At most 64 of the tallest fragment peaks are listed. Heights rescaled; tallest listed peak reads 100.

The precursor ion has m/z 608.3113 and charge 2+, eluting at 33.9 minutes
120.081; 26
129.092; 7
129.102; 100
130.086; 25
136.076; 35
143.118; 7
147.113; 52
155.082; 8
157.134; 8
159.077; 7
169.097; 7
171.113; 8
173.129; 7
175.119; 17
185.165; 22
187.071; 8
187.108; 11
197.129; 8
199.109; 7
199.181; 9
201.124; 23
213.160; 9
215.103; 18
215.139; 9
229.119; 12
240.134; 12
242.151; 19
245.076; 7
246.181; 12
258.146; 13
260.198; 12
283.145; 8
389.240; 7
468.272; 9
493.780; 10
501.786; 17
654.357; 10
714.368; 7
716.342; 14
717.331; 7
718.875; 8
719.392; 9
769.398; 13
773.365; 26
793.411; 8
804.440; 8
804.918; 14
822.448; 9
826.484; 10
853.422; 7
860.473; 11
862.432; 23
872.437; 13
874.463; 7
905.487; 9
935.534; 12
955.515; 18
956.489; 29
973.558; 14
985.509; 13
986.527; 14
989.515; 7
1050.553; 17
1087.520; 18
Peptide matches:
1. KMYEQFLEK 0.98
Elemental formula: C56H86N12O16S; Calculated monoisotopic mass: 1214.6005 Da; Explained intensity: 30%; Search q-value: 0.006; Measured neutral mass: 1214.608 Da
Peaks accounted for: 147.113 -> y1, 389.240 -> y3, 793.411 -> y6, 1087.520 -> y8, 129.102 -> y1-H2O, 130.086 -> y1-NH3, 258.146 -> y2-H2O, 120.081 -> immonium F, 136.076 -> immonium Y

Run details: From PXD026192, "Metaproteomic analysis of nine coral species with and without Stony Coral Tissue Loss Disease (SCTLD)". The sample: organism: Pseudodiploria clivosa; material: coral nubbin (tissue with skeleton). Protease: trypsin. The experiment used Orbitrap Fusion Lumos as its mass spectrometer.